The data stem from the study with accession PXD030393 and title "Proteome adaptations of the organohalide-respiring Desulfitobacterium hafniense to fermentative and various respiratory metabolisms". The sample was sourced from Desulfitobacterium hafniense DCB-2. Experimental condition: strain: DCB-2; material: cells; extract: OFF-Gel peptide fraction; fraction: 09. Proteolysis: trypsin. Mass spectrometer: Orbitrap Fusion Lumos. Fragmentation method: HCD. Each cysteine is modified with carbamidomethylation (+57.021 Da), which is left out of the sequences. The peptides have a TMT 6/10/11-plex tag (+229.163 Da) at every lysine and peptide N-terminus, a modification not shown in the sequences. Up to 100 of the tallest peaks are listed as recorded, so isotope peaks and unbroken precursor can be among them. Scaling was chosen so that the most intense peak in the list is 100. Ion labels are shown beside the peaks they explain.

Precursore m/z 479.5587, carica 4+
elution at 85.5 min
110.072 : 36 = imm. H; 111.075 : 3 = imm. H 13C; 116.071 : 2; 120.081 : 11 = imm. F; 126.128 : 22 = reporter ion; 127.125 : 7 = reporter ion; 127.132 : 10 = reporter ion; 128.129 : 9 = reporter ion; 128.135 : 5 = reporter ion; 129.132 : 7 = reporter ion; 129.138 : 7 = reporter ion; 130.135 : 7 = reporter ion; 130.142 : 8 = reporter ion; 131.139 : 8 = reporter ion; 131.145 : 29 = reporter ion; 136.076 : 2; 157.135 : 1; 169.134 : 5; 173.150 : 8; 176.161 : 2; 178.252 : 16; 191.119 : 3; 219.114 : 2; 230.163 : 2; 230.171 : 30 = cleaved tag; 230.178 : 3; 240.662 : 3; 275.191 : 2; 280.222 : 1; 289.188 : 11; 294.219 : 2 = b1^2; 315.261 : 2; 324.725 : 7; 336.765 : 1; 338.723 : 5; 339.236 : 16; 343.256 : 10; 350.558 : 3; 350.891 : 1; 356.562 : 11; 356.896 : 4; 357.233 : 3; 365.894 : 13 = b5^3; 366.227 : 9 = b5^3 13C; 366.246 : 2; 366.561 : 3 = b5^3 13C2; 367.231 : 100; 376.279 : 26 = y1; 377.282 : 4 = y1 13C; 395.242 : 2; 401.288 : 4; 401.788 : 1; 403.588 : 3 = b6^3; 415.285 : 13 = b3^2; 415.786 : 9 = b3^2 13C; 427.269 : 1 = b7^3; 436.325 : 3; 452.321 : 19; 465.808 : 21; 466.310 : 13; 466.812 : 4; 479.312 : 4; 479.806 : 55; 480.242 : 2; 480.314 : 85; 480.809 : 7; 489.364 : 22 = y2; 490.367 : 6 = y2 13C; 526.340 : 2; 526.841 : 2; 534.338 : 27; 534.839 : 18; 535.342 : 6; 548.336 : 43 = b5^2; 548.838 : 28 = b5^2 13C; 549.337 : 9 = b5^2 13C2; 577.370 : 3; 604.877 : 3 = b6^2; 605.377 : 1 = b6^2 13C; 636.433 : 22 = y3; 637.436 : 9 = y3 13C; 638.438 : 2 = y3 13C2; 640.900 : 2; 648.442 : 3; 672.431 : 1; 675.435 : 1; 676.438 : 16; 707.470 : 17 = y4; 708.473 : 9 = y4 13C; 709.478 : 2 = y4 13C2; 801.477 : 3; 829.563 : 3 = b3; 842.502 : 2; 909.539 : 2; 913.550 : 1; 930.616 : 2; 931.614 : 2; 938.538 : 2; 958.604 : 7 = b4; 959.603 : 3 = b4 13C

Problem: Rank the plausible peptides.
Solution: KIEEHLAFLK [99%]

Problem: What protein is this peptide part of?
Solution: Transcriptional regulator, MerR family (Dhaf_1962, B8FR87), residues 190 to 199.

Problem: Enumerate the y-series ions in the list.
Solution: y1, y2, y3 and y4.

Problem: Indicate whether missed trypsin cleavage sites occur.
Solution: Count: 1. Location: after K1.